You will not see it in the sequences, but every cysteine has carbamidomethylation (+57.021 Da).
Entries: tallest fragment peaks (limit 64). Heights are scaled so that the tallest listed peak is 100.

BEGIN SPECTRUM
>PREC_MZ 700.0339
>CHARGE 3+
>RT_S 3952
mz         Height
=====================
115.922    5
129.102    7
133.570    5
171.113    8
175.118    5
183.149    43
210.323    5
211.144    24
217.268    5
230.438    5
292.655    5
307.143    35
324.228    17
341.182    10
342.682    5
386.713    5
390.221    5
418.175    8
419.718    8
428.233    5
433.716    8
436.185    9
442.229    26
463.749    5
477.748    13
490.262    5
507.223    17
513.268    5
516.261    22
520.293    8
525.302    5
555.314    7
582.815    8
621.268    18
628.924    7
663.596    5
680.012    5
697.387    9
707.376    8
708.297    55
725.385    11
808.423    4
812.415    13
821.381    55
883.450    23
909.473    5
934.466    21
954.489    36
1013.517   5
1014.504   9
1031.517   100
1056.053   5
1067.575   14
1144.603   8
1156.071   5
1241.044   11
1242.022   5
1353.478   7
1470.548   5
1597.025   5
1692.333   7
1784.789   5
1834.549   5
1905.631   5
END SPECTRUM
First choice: TPDKLQ(deam)QAALPLLSNAECK
ID confidence: medium, 75%
Other possibilities: TPDKLQQ(deam)AALPLLSNAECK, very low, 20%
Precursor neutral mass: 2097.080 Da
Peak assignments, assuming the first:
129.102 → y1-H2O
171.113 → a2
183.149 → int LP-CO
211.144 → int LP
307.143 → y2
324.228 → int LPL
341.182 → int PDK
342.682 → b6(2+)
418.175 → y3-H2O
433.716 → b8-NH3(2+)
436.185 → y3
442.229 → b4
477.748 → b9(2+)
507.223 → y4
516.261 → y9(2+)
525.302 → int PLLSN
555.314 → b5
582.815 → b11(2+)
621.268 → y5
708.297 → y6
812.415 → b7
821.381 → y7
883.450 → b8
934.466 → y8
954.489 → b9
1013.517 → y9-H2O
1031.517 → y9
1067.575 → b10
1144.603 → y10

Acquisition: The analysed material came from Homo sapiens. Conditions of this sample: clinical group: histologically normal; time: adult; material: pancreas; extract: basic reversed-phase peptide fractionation; method: basic reversed-phase fractionation, LTQ Orbitrap Elite; fraction: 20. Proteins were proteolysed with trypsin. These are HCD spectra.